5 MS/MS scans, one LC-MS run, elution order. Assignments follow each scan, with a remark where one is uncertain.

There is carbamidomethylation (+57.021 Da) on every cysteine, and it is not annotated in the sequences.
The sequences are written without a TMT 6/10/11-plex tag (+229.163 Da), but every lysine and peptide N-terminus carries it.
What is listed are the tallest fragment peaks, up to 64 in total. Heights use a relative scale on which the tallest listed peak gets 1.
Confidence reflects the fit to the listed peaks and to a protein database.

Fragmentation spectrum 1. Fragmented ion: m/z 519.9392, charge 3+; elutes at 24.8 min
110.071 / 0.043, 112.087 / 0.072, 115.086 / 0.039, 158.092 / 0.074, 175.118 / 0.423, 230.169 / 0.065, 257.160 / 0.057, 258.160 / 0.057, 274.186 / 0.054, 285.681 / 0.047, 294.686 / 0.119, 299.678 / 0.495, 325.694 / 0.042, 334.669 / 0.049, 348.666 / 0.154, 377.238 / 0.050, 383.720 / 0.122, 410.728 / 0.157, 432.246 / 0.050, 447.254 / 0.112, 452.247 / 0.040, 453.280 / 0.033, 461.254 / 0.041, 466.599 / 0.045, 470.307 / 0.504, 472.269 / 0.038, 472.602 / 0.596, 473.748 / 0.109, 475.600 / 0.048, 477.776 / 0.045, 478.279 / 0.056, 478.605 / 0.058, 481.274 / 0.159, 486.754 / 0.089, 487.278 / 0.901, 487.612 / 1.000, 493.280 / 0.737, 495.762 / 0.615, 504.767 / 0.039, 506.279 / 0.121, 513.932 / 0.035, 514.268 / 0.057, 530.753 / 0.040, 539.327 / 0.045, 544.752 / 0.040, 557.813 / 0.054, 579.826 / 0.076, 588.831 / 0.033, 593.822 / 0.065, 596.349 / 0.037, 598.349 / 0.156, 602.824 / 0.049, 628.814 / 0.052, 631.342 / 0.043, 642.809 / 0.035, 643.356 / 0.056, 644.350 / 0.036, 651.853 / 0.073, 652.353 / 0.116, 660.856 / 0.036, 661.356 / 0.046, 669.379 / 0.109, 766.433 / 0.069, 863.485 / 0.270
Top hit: FETGRTS[+79.9663]PVVR, 0.95
Elemental formula: C62[13C]4H110N18[15N]O22P
Monoisotopic mass: 1556.7915 Da
Source protein: Tripartite motif-containing protein 3b isoform X1 (trim3b, A0AC58GK64)
Precursor neutral mass: 1556.796 Da
Assignments:
110.071 / 0.043 "unknown", 112.087 / 0.072 "R-NH3 immonium", 115.086 / 0.039 "unknown", 158.092 / 0.074 "y(1)-NH3", 175.118 / 0.423 "y(1)", 230.169 / 0.065 "intact tag", 257.160 / 0.057 "y(2)-NH3", 258.160 / 0.057 "unknown", 274.186 / 0.054 "y(2)", 285.681 / 0.047 "unknown", 294.686 / 0.119 "unknown", 299.678 / 0.495 "unknown", 325.694 / 0.042 "unknown", 334.669 / 0.049 "unknown", 348.666 / 0.154 "unknown", 377.238 / 0.050 "b(1)", 383.720 / 0.122 "unknown", 410.728 / 0.157 "b(5)^2+", 432.246 / 0.050 "unknown", 447.254 / 0.112 "unknown", 452.247 / 0.040 "b(6)-H2O^2+", 453.280 / 0.033 "y(4)-NH3", 461.254 / 0.041 "b(6)^2+", 466.599 / 0.045 "unknown", 470.307 / 0.504 "y(4)", 472.269 / 0.038 "unknown", 472.602 / 0.596 "unknown", 473.748 / 0.109 "unknown", 475.600 / 0.048 "unknown", 477.776 / 0.045 "y(9)-H3PO4^2+", 478.279 / 0.056 "unknown", 478.605 / 0.058 "unknown", 481.274 / 0.159 "unknown", 486.754 / 0.089 "unknown", 487.278 / 0.901 "parent-H3PO4^3+", 487.612 / 1.000 "parent-H3PO4^3+ M+1", 493.280 / 0.737 "unknown", 495.762 / 0.615 "b(7)-H3PO4^2+", 504.767 / 0.039 "unknown", 506.279 / 0.121 "b(2)", 513.932 / 0.035 "parent-H2O^3+", 514.268 / 0.057 "parent-H2O^3+ M+1", 530.753 / 0.040 "unknown", 539.327 / 0.045 "y(5)-H3PO4", 544.752 / 0.040 "b(7)^2+", 557.813 / 0.054 "unknown", 579.826 / 0.076 "unknown", 588.831 / 0.033 "unknown", 593.822 / 0.065 "b(9)-H3PO4^2+", 596.349 / 0.037 "unknown", 598.349 / 0.156 "unknown", 602.824 / 0.049 "unknown", 628.814 / 0.052 "unknown", 631.342 / 0.043 "unknown", 642.809 / 0.035 "b(9)^2+", 643.356 / 0.056 "b(10)-H3PO4^2+", 644.350 / 0.036 "unknown", 651.853 / 0.073 "unknown", 652.353 / 0.116 "unknown", 660.856 / 0.036 "unknown", 661.356 / 0.046 "unknown", 669.379 / 0.109 "unknown", 766.433 / 0.069 "unknown", 863.485 / 0.270 "unknown"

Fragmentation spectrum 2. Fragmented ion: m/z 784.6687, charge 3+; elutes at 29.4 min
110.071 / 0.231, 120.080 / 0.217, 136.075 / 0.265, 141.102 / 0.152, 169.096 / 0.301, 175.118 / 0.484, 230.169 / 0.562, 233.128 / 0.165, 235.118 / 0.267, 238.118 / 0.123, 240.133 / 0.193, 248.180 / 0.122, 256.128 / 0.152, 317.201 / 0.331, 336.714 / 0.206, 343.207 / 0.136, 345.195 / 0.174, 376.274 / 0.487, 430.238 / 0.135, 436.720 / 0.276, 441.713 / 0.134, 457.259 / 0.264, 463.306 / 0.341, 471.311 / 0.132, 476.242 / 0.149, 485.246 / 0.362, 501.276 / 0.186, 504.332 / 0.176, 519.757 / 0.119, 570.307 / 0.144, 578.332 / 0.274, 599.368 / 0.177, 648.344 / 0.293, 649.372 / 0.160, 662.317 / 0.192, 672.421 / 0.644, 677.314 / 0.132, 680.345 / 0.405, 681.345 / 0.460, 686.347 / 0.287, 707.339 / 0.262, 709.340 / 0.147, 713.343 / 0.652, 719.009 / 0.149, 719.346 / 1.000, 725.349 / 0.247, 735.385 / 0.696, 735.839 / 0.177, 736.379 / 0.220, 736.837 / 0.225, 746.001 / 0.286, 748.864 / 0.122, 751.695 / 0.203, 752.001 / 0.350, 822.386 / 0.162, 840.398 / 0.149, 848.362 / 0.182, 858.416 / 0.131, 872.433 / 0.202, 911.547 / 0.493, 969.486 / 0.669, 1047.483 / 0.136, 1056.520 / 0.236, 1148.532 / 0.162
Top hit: SPS[+79.9663]SSSGGPYS[+79.9663]PHSFASPAR, 0.35 / SPSS[+79.9663]SSGGPYS[+79.9663]PHSFASPAR, 0.25 / SPSSS[+79.9663]SGGPYS[+79.9663]PHSFASPAR, 0.15 / SPSSSS[+79.9663]GGPYS[+79.9663]PHSFASPAR, 0.10
Positional isomers that this scan does not fully resolve.
Source protein: Pleckstrin homology domain-containing family A member 6 isoform X1 (plekha6, A0AC58GSS8)
Precursor neutral mass: 2350.984 Da
Assignments for the leading candidate:
110.071 / 0.231 "H immonium", 120.080 / 0.217 "F immonium", 136.075 / 0.265 "Y immonium", 141.102 / 0.152 "unknown", 169.096 / 0.301 "unknown", 175.118 / 0.484 "y(1)", 230.169 / 0.562 "intact tag", 233.128 / 0.165 "unknown", 235.118 / 0.267 "unknown", 238.118 / 0.123 "internal ASP-H2O", 240.133 / 0.193 "unknown", 248.180 / 0.122 "unknown", 256.128 / 0.152 "internal ASP", 317.201 / 0.331 "b(1)", 336.714 / 0.206 "unknown", 343.207 / 0.136 "y(3)", 345.195 / 0.174 "unknown", 376.274 / 0.487 "unknown", 430.238 / 0.135 "y(4)", 436.720 / 0.276 "y(8)^2+", 441.713 / 0.134 "unknown", 457.259 / 0.264 "unknown", 463.306 / 0.341 "unknown", 471.311 / 0.132 "unknown", 476.242 / 0.149 "y(9)-H2O^2+", 485.246 / 0.362 "y(9)^2+", 501.276 / 0.186 "y(5)", 504.332 / 0.176 "unknown", 519.757 / 0.119 "y(10)-H3PO4^2+", 570.307 / 0.144 "b(4)-H3PO4", 578.332 / 0.274 "unknown", 599.368 / 0.177 "unknown", 648.344 / 0.293 "y(6)", 649.372 / 0.160 "unknown", 662.317 / 0.192 "unknown", 672.421 / 0.644 "unknown", 677.314 / 0.132 "unknown", 680.345 / 0.405 "unknown", 681.345 / 0.460 "unknown", 686.347 / 0.287 "unknown", 707.339 / 0.262 "unknown", 709.340 / 0.147 "unknown", 713.343 / 0.652 "unknown", 719.009 / 0.149 "unknown", 719.346 / 1.000 "unknown", 725.349 / 0.247 "unknown", 735.385 / 0.696 "unknown", 735.839 / 0.177 "unknown", 736.379 / 0.220 "unknown", 736.837 / 0.225 "unknown", 746.001 / 0.286 "unknown", 748.864 / 0.122 "unknown", 751.695 / 0.203 "unknown", 752.001 / 0.350 "parent-H3PO4^3+", 822.386 / 0.162 "unknown", 840.398 / 0.149 "unknown", 848.362 / 0.182 "unknown", 858.416 / 0.131 "b(8)-H3PO4", 872.433 / 0.202 "y(8)", 911.547 / 0.493 "unknown", 969.486 / 0.669 "y(9)", 1047.483 / 0.136 "unknown", 1056.520 / 0.236 "unknown", 1148.532 / 0.162 "unknown"

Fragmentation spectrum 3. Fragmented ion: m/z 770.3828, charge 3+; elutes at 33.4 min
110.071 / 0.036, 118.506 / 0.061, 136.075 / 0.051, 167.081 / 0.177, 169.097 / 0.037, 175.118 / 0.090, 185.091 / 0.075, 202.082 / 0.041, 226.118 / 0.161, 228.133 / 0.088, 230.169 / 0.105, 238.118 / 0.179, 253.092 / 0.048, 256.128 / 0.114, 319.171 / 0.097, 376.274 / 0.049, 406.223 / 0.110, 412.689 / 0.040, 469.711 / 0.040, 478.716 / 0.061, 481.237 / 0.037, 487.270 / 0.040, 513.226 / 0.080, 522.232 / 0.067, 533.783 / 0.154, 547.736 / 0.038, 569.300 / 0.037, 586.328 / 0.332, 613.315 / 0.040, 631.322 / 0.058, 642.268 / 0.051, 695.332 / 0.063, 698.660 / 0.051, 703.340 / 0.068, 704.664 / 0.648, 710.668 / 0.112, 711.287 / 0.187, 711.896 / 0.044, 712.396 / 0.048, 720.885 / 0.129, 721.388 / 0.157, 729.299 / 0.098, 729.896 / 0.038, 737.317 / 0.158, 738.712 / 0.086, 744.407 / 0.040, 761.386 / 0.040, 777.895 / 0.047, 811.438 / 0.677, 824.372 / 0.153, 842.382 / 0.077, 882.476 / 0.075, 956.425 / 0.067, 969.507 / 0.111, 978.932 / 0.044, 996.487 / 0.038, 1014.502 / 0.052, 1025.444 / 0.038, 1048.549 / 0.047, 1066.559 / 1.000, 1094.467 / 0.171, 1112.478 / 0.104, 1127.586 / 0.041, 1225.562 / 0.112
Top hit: SS[+79.9663]TGSLNSSLPSAPQPAVGSR, 0.65 / SST[+79.9663]GSLNSSLPSAPQPAVGSR, 0.15 / S[+79.9663]STGSLNSSLPSAPQPAVGSR, 0.15
Positional isomers that this scan does not fully resolve.
Source protein: BRISC and BRCA1-A complex member 1 (babam1, Q6AXK4)
Precursor neutral mass: 2308.127 Da
Assignments for the leading candidate:
110.071 / 0.036 "unknown", 118.506 / 0.061 "unknown", 136.075 / 0.051 "unknown", 167.081 / 0.177 "internal PS-H2O", 169.097 / 0.037 "internal AP", 175.118 / 0.090 "y(1)", 185.091 / 0.075 "internal PS", 202.082 / 0.041 "internal NS", 226.118 / 0.161 "internal PQ", 228.133 / 0.088 "internal LN", 230.169 / 0.105 "intact tag", 238.118 / 0.179 "internal PSA-H2O", 253.092 / 0.048 "unknown", 256.128 / 0.114 "internal PSA", 319.171 / 0.097 "y(3)", 376.274 / 0.049 "unknown", 406.223 / 0.110 "y(8)^2+", 412.689 / 0.040 "unknown", 469.711 / 0.040 "unknown", 478.716 / 0.061 "unknown", 481.237 / 0.037 "internal PSAPQ", 487.270 / 0.040 "b(3)-H3PO4", 513.226 / 0.080 "unknown", 522.232 / 0.067 "unknown", 533.783 / 0.154 "y(11)^2+", 547.736 / 0.038 "unknown", 569.300 / 0.037 "y(6)-NH3", 586.328 / 0.332 "y(6)", 613.315 / 0.040 "unknown", 631.322 / 0.058 "b(5)-H3PO4", 642.268 / 0.051 "b(4)", 695.332 / 0.063 "unknown", 698.660 / 0.051 "unknown", 703.340 / 0.068 "unknown", 704.664 / 0.648 "unknown", 710.668 / 0.112 "unknown", 711.287 / 0.187 "b(5)-H2O", 711.896 / 0.044 "unknown", 712.396 / 0.048 "unknown", 720.885 / 0.129 "unknown", 721.388 / 0.157 "unknown", 729.299 / 0.098 "b(5)", 729.896 / 0.038 "unknown", 737.317 / 0.158 "unknown", 738.712 / 0.086 "unknown", 744.407 / 0.040 "b(6)-H3PO4", 761.386 / 0.040 "unknown", 777.895 / 0.047 "unknown", 811.438 / 0.677 "y(8)", 824.372 / 0.153 "b(6)-H2O", 842.382 / 0.077 "b(6)", 882.476 / 0.075 "y(9)", 956.425 / 0.067 "b(7)", 969.507 / 0.111 "y(10)", 978.932 / 0.044 "unknown", 996.487 / 0.038 "unknown", 1014.502 / 0.052 "unknown", 1025.444 / 0.038 "b(8)-H2O", 1048.549 / 0.047 "y(11)-H2O", 1066.559 / 1.000 "y(11)", 1094.467 / 0.171 "unknown", 1112.478 / 0.104 "b(9)-H2O", 1127.586 / 0.041 "unknown", 1225.562 / 0.112 "b(10)-H2O"

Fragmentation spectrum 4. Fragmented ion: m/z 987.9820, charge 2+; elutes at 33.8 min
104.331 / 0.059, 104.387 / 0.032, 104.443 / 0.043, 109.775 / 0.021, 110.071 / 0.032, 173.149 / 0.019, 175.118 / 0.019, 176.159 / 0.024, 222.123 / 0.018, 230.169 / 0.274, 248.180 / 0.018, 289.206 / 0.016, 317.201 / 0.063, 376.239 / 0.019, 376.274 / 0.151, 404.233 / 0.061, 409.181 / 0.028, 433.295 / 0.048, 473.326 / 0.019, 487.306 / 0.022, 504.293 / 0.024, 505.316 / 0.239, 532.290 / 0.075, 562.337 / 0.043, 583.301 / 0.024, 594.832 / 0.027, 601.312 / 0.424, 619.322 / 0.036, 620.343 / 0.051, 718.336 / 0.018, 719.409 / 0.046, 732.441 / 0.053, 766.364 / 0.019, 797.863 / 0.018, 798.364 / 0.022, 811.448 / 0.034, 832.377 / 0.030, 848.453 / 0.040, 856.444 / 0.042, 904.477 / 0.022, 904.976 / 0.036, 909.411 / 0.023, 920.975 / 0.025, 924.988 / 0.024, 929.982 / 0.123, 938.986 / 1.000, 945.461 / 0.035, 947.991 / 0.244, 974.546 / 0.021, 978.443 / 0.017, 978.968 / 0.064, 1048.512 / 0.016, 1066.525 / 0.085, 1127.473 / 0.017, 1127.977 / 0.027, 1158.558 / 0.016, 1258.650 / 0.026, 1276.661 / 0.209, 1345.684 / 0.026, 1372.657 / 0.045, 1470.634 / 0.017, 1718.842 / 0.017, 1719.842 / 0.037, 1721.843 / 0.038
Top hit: SSQS[+79.9663]PISMEVDEK, 0.99
Elemental formula: C74[13C]8H138N17[15N]2O32PS
Monoisotopic mass: 1973.9423 Da
Source protein: M-phase phosphoprotein 8 (mphosph8, B0S768)
Precursor neutral mass: 1973.949 Da
Assignments:
104.331 / 0.059 "unknown", 104.387 / 0.032 "unknown", 104.443 / 0.043 "unknown", 109.775 / 0.021 "unknown", 110.071 / 0.032 "unknown", 173.149 / 0.019 "unknown", 175.118 / 0.019 "unknown", 176.159 / 0.024 "unknown", 222.123 / 0.018 "unknown", 230.169 / 0.274 "intact tag", 248.180 / 0.018 "unknown", 289.206 / 0.016 "a(1)", 317.201 / 0.063 "b(1)", 376.239 / 0.019 "a(2)", 376.274 / 0.151 "y(1)", 404.233 / 0.061 "b(2)", 409.181 / 0.028 "unknown", 433.295 / 0.048 "unknown", 473.326 / 0.019 "unknown", 487.306 / 0.022 "y(2)-H2O", 504.293 / 0.024 "a(3)", 505.316 / 0.239 "y(2)", 532.290 / 0.075 "b(3)", 562.337 / 0.043 "unknown", 583.301 / 0.024 "unknown", 594.832 / 0.027 "unknown", 601.312 / 0.424 "b(4)-H3PO4", 619.322 / 0.036 "unknown", 620.343 / 0.051 "y(3)", 718.336 / 0.018 "unknown", 719.409 / 0.046 "y(4)", 732.441 / 0.053 "unknown", 766.364 / 0.019 "unknown", 797.863 / 0.018 "unknown", 798.364 / 0.022 "unknown", 811.448 / 0.034 "b(6)-H3PO4", 832.377 / 0.030 "unknown", 848.453 / 0.040 "y(5)", 856.444 / 0.042 "unknown", 904.477 / 0.022 "unknown", 904.976 / 0.036 "unknown", 909.411 / 0.023 "unknown", 920.975 / 0.025 "unknown", 924.988 / 0.024 "unknown", 929.982 / 0.123 "unknown", 938.986 / 1.000 "parent-H3PO4^2+", 945.461 / 0.035 "unknown", 947.991 / 0.244 "unknown", 974.546 / 0.021 "unknown", 978.443 / 0.017 "b(7)-H2O", 978.968 / 0.064 "parent-H2O^2+", 1048.512 / 0.016 "y(7)-H2O", 1066.525 / 0.085 "y(7)", 1127.473 / 0.017 "unknown", 1127.977 / 0.027 "unknown", 1158.558 / 0.016 "b(9)-H3PO4", 1258.650 / 0.026 "y(9)-H2O", 1276.661 / 0.209 "y(9)", 1345.684 / 0.026 "y(10)-H3PO4", 1372.657 / 0.045 "b(11)-H3PO4", 1470.634 / 0.017 "b(11)", 1718.842 / 0.017 "unknown", 1719.842 / 0.037 "unknown", 1721.843 / 0.038 "unknown"

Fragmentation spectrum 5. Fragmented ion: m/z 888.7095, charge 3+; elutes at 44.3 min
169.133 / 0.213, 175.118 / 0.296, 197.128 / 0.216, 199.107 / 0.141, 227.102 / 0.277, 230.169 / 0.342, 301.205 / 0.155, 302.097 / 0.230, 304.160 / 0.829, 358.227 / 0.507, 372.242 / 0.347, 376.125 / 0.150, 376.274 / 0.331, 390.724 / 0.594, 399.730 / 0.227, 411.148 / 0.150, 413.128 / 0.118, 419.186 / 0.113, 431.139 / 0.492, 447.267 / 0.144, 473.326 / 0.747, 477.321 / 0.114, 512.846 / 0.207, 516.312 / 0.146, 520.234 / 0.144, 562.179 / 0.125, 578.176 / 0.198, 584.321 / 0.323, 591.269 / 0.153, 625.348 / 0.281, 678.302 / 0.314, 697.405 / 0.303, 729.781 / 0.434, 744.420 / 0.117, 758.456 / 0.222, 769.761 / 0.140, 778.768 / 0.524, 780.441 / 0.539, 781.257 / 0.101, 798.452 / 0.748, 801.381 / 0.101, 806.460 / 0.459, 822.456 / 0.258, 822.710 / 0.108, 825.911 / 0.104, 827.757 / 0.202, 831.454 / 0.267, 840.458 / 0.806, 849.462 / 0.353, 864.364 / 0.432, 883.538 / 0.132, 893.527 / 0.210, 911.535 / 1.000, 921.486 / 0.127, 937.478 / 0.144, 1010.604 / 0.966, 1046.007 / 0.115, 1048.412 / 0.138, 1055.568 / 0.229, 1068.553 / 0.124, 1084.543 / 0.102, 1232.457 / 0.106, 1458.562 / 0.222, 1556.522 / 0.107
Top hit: QPEITLVPES[+79.9663]DS[+79.9663]DGESATDER, 0.99
Elemental formula: C100[13C]4H169N26[15N]O50P2
Monoisotopic mass: 2663.1091 Da
Source protein: Mediator of DNA damage checkpoint protein 1 (mdc1, A0A8N7T6W3)
Precursor neutral mass: 2663.107 Da
Assignments:
169.133 / 0.213 "internal VP-CO", 175.118 / 0.296 "y(1)", 197.128 / 0.216 "internal VP", 199.107 / 0.141 "internal PE-CO", 227.102 / 0.277 "internal PE", 230.169 / 0.342 "intact tag", 301.205 / 0.155 "unknown", 302.097 / 0.230 "internal DGE", 304.160 / 0.829 "y(2)", 358.227 / 0.507 "b(1)", 372.242 / 0.347 "unknown", 376.125 / 0.150 "unknown", 376.274 / 0.331 "unknown", 390.724 / 0.594 "unknown", 399.730 / 0.227 "unknown", 411.148 / 0.150 "unknown", 413.128 / 0.118 "unknown", 419.186 / 0.113 "y(3)", 431.139 / 0.492 "unknown", 447.267 / 0.144 "unknown", 473.326 / 0.747 "unknown", 477.321 / 0.114 "unknown", 512.846 / 0.207 "unknown", 516.312 / 0.146 "unknown", 520.234 / 0.144 "y(4)", 562.179 / 0.125 "unknown", 578.176 / 0.198 "unknown", 584.321 / 0.323 "b(3)", 591.269 / 0.153 "y(5)", 625.348 / 0.281 "unknown", 678.302 / 0.314 "y(6)", 697.405 / 0.303 "b(4)", 729.781 / 0.434 "unknown", 744.420 / 0.117 "unknown", 758.456 / 0.222 "unknown", 769.761 / 0.140 "unknown", 778.768 / 0.524 "y(14)-H3PO4^2+", 780.441 / 0.539 "b(5)-H2O", 781.257 / 0.101 "unknown", 798.452 / 0.748 "b(5)", 801.381 / 0.101 "unknown", 806.460 / 0.459 "unknown", 822.456 / 0.258 "unknown", 822.710 / 0.108 "unknown", 825.911 / 0.104 "unknown", 827.757 / 0.202 "y(14)^2+", 831.454 / 0.267 "unknown", 840.458 / 0.806 "unknown", 849.462 / 0.353 "unknown", 864.364 / 0.432 "y(8)", 883.538 / 0.132 "a(6)", 893.527 / 0.210 "b(6)-H2O", 911.535 / 1.000 "b(6)", 921.486 / 0.127 "unknown", 937.478 / 0.144 "unknown", 1010.604 / 0.966 "b(7)", 1046.007 / 0.115 "unknown", 1048.412 / 0.138 "y(10)-H3PO4", 1055.568 / 0.229 "unknown", 1068.553 / 0.124 "unknown", 1084.543 / 0.102 "unknown", 1232.457 / 0.106 "unknown", 1458.562 / 0.222 "unknown", 1556.522 / 0.107 "y(14)-H3PO4"

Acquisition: The sample was prepared from Danio rerio. Sample conditions: material: liver; extract: IMAC phosphopeptide enrichment; tmt mix: wild type and elovl6 knockout livers. Proteins were digested with trypsin. Spectra were recorded on Q Exactive Plus using HCD fragmentation.